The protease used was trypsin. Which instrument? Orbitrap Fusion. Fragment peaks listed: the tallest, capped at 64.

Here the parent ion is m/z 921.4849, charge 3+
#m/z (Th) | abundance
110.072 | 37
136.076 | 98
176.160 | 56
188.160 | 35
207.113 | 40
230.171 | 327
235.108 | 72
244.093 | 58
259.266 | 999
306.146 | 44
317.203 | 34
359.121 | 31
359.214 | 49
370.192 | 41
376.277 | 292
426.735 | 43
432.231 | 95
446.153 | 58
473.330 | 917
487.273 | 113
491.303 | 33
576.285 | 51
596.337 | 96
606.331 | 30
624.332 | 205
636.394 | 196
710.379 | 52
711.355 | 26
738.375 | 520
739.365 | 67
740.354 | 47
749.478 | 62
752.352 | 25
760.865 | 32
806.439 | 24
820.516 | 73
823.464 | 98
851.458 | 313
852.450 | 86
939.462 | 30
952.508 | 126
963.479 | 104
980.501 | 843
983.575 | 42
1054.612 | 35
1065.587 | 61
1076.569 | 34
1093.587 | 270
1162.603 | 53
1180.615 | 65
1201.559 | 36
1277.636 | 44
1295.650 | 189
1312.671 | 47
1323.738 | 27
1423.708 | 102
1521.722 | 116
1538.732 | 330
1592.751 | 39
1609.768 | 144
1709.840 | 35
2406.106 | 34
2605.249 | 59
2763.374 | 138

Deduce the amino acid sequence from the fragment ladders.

For the precursor at m/z 921.4849 in charge state 3+, the neutral mass is 2761.433 Da.

y series | from C-terminus | start H2O + H+ (19.018):
y1 376.277: +357.259 = K(+229.16)
y2 473.330: +97.053 = P
y3 636.394: +163.064 = Y
y4 749.478: +113.084 = L/I
y5 820.516: +71.038 = A
y6 983.575: +163.059 = Y
y7 1054.612: +71.037 = A
Whole peptide (MH+) minus the last y ion: 1707.83 = an unread stretch

b ladder as read from the N-terminus, with a proton (1.007) as the base:
b1 359.214: +358.207 = E with the terminal +229.16
b2 487.273: +128.059 = Q
b3 624.332: +137.059 = H
b4 738.375: +114.043 = N
b5 851.458: +113.083 = L/I
b6 980.501: +129.043 = E
b7 1093.587: +113.086 = L/I
b8 1180.615: +87.028 = S
b9 1295.650: +115.035 = D
b10 1423.708: +128.058 = Q
b11 1538.732: +115.024 = D
b12 1609.768: +71.036 = A

Between the cleavages of b 1609.768 and y 1054.612, by the precursor mass: 99.07 = V

This spectrum was matched to [TMT6plex]-EQHNLEISDQDAVAYALYPK[TMT6plex], which has a computed mass of 2761.433 Da. Telling L from I takes more than these masses.

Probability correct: 0.99
Explained peaks:
* 376.28 = y1
* 473.33 = y2
* 636.39 = y3
* 749.48 = y4
* 820.52 = y5
* 983.58 = y6
* 1054.61 = y7
* 359.21 = b1
* 487.27 = b2
* 624.33 = b3
* 738.38 = b4
* 851.46 = b5
* 980.50 = b6
* 1093.59 = b7
* 1180.62 = b8
* 1295.65 = b9
* 1423.71 = b10
* 1538.73 = b11
* 1609.77 = b12
* 963.48 = b6-NH3
* 1076.57 = b7-NH3
* 1162.60 = b8-H2O
* 1277.64 = b9-H2O
* 760.87 = b11-H2O 2+
* 1592.75 = b12-NH3
* 596.34 = a3
* 710.38 = a4
* 823.46 = a5
* 952.51 = a6
* 1065.59 = a7
* 207.11 = AY-CO internal
* 235.11 = AY internal
* 244.09 = DQ internal
* 306.15 = AYA internal
* 359.12 = DQD internal
* 446.15 = SDQD internal
* 110.07 = imm(H)
* 136.08 = imm(Y)
* 230.17 = whole tag